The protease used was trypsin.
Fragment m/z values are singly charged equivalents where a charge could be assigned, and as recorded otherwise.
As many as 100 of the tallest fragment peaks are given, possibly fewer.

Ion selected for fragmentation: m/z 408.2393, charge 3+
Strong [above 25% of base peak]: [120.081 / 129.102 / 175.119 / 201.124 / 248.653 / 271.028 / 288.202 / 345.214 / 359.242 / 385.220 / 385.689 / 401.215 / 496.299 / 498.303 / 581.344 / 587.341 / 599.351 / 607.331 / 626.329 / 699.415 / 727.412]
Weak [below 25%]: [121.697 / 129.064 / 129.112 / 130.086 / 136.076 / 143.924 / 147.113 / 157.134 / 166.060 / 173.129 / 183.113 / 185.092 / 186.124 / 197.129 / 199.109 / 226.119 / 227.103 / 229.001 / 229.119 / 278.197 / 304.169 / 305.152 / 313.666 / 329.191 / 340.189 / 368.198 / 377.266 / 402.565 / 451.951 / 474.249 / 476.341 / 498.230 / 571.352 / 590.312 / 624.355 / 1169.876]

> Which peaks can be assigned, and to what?
129.11: a1+, 175.12: y1+, 201.12: LD-CO internal, 229.12: LD internal, 248.65: y4++, 288.20: y2+, 304.17: y5-NH3++, 359.24: y3+, 368.20: b3-NH3+, 385.22: b3+, 402.57: precursor-NH3+++, 496.30: y4+, 498.30: b4+, 571.35: a5+, 581.34: b5-H2O+, 599.35: b5+, 607.33: y5-NH3+, 624.36: y5+, 699.42: a6+, 727.41: b6+

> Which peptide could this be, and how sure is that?
RLDLTQHALR
Conf.: 99%

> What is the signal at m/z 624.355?
The annotation at m/z 624.355 is y5+, which stands for the last 5 residues (QHALR), charge 1+.

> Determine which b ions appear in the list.
b3, b4, b5 and b6.

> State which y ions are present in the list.
y1, y2, y3, y4 and y5.